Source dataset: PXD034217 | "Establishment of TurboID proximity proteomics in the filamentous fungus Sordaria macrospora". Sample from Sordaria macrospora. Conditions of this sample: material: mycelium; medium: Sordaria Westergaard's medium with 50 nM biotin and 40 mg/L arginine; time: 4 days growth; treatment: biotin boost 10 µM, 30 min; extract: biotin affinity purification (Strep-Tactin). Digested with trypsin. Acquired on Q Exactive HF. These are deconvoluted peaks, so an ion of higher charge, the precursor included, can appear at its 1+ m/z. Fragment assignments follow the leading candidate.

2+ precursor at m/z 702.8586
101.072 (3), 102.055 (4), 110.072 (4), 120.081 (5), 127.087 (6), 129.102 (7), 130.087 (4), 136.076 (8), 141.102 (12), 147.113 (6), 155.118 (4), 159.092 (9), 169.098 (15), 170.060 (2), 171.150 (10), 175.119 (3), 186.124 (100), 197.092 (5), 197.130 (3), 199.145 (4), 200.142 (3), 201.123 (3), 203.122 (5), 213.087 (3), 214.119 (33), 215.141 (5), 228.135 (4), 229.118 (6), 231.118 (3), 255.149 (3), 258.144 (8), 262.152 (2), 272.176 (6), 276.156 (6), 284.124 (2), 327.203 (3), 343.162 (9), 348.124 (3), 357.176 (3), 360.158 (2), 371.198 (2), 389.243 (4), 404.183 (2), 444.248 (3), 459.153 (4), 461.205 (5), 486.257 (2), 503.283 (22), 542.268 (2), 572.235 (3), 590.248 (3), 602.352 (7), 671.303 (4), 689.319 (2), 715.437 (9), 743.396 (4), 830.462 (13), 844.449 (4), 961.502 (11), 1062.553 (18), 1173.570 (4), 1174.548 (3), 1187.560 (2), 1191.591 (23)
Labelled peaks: y1+ = 147.113; y2+ = 276.156; y3+ = 389.243; y4+ = 503.283; y5+ = 602.352; y6+ = 715.437; y7+ = 830.462; y8+ = 961.502; y9+ = 1062.553; y10+ = 1191.591; b2+ = 214.119; b3+ = 343.162; y1-H2O+ = 129.102; y1-NH3+ = 130.087; y2-H2O+ = 258.144; y4-NH3+ = 486.257; b2-NH3+ = 197.092; a2+ = 186.124; int(NI-CO) = 200.142; int(VE-CO) = 201.123; int(NI) = 228.135; int(VE) = 229.118; int(LVN) = 327.203; int(TMD) = 348.124; int(NIE) = 357.176; int(MDL) = 360.158; int(VETM) = 461.205; imm E = 102.055
Peptide call: NVETMDLVNIEK
Match confidence: 99%
Chemical formula: C59H101N15O22S; Calculated mass: 1403.6966 Da; Mass error: +4.3 ppm; Share of listed intensity explained: 67%; Observed mass: 1403.703 Da